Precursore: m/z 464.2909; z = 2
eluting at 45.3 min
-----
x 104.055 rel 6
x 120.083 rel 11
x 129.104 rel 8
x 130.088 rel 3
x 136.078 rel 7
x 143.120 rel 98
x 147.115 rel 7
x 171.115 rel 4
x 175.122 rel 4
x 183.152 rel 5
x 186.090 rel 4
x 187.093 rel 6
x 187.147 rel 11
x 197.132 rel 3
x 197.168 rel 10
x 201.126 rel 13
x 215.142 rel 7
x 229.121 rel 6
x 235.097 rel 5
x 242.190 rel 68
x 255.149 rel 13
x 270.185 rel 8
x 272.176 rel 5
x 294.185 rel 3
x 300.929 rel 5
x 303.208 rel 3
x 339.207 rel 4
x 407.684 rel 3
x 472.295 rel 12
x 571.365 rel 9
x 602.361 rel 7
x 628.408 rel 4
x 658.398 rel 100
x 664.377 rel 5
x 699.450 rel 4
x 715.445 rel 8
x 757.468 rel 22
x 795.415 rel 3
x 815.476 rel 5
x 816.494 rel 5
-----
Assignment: [Carbamidomethyl]-LVSVSLPR (0.85)
Modifications: carbamidomethylation on the N-terminus
Chemical formula: C41H74N12O12
Cleavages seen: 6 of 7
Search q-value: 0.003
Neutral mass: 926.567 Da
Residues the ladder does not order: S5-L6
Assignments: 175.122 (y_1), 272.176 (y_2), 472.295 (y_4), 571.365 (y_5), 658.398 (y_6), 757.468 (y_7), 171.115 (b_1), 270.185 (b_2), 255.149 (y_2-NH3), 339.207 (b_3-H2O), 143.120 (a_1), 242.190 (a_2), 201.126 (int SL)

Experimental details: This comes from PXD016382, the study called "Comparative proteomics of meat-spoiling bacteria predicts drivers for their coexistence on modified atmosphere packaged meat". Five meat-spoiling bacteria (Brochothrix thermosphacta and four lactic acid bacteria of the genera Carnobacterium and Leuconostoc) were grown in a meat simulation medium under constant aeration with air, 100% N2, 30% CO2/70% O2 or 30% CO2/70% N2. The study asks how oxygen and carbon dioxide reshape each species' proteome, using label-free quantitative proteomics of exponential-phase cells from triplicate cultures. Sample conditions: material: bacterial cells; medium: meat simulation medium; time: exponential growth phase. The protease here was trypsin. Tandem mass spectra were obtained on Q Exactive HF-X by means of HCD fragmentation.